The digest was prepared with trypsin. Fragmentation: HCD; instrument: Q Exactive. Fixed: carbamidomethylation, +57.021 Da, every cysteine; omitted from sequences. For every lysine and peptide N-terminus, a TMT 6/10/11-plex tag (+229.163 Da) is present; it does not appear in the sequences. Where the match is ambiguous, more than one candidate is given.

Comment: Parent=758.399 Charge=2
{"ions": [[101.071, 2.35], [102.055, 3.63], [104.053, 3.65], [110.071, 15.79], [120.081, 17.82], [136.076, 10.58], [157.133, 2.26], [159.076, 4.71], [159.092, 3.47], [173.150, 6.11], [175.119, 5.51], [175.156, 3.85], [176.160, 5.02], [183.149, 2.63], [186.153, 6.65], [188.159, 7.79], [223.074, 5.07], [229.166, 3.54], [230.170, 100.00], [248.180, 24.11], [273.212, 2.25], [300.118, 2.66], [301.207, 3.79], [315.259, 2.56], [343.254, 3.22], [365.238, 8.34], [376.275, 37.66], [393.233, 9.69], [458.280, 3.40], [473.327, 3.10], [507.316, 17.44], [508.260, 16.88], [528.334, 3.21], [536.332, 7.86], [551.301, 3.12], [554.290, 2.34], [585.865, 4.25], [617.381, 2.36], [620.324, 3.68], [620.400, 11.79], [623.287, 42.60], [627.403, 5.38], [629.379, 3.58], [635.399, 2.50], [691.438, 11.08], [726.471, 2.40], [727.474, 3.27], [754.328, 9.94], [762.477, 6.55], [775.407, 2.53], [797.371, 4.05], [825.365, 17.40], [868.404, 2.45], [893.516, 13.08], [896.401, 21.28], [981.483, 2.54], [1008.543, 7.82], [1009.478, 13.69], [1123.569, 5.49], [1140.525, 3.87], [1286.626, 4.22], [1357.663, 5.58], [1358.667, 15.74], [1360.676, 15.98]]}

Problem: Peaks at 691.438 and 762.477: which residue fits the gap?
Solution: Gap of 71.039 observed, consistent with residue mass 71.037 for alanine (A).

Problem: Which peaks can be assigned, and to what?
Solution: y1+ at 376.275, y2+ at 507.316, y3+ at 620.400, y4+ at 691.438, y5+ at 762.477, y6+ at 893.516, y7+ at 1008.543, y8+ at 1123.569, b1+ at 393.233, b2+ at 508.260, b3+ at 623.287, b4+ at 754.328, b5+ at 825.365, b6+ at 896.401, b7+ at 1009.478, b8+ at 1140.525, a1+ at 365.238, a5+ at 797.371, a6+ at 868.404, imm. M at 104.053, imm. Y at 136.076, tag ion at 230.170

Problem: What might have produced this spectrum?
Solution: {"YDDMAALMK": 0.99}

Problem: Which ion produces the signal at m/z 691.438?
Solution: m/z 691.438 corresponds to y4+, i.e. the last 4 residues (ALMK), charge 1+.

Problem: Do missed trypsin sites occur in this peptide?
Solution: No.